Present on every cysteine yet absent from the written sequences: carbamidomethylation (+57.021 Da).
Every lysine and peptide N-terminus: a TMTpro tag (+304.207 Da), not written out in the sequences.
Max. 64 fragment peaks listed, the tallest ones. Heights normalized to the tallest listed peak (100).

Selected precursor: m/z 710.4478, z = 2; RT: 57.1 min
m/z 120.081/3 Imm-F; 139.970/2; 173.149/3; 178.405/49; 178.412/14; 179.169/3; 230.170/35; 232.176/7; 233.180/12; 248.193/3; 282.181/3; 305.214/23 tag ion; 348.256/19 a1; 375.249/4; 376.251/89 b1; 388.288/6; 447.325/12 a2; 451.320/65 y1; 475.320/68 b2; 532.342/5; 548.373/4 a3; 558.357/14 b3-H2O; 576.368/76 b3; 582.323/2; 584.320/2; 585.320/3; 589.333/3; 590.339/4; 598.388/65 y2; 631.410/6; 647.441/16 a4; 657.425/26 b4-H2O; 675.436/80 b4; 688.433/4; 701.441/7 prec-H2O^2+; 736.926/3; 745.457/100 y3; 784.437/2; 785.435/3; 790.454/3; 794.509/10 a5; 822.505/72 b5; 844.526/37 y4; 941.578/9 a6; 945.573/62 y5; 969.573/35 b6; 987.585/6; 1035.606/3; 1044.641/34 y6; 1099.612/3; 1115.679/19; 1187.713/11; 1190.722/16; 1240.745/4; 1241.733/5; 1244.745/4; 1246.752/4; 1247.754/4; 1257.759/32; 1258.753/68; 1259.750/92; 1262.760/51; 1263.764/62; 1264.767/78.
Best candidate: AVTVFFK (confidence 99%)
Matched intensity: 59%; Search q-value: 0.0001; Protein: Monocarboxylate transporter 2 (SLC16A7, O60669); Residues: 39-45; Neutral mass: 1418.881 Da

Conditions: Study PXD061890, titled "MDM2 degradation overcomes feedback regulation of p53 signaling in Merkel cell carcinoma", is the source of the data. Taxon: Homo sapiens. The digestion used trypsin. The mass spectrometer used was Orbitrap Fusion Lumos, with HCD as the fragmentation method.